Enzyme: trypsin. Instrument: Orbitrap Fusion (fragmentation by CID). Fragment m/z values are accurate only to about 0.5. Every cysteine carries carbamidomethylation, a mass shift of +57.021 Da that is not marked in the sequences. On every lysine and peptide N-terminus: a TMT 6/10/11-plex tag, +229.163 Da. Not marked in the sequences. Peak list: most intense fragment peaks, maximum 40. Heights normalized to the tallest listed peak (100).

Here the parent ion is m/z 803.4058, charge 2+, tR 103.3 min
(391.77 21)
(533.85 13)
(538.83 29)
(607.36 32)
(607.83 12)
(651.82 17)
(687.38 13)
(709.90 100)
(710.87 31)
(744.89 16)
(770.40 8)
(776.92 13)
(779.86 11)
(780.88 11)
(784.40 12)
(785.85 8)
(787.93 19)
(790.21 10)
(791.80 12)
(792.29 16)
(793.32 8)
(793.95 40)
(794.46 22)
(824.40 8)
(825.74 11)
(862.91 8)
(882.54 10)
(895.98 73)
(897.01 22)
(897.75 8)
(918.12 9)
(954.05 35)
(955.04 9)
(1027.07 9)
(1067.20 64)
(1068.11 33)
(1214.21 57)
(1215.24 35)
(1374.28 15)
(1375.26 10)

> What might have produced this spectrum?
FTTMPFLFCNV
Confidence: 0.99

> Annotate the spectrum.
391.77 y3 | 538.83 y4 | 651.82 y5 | 709.90 b4 | 710.87 b4 13C | 793.95 precursor-H2O++ | 895.98 y7 | 897.01 y7 13C | 954.05 b6 | 955.04 b6 13C | 1027.07 y8 | 1067.20 b7 | 1068.11 b7 13C | 1214.21 b8 | 1215.24 b8 13C | 1374.28 b9 | 1375.26 b9 13C

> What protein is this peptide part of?
Collagen alpha-3(IV) chain (COL4A3, Q01955), residues 1497 to 1507.

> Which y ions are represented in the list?
y3, y4, y5, y7 and y8.

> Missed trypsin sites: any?
No missed sites.

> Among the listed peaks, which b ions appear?
b4, b6, b7, b8 and b9.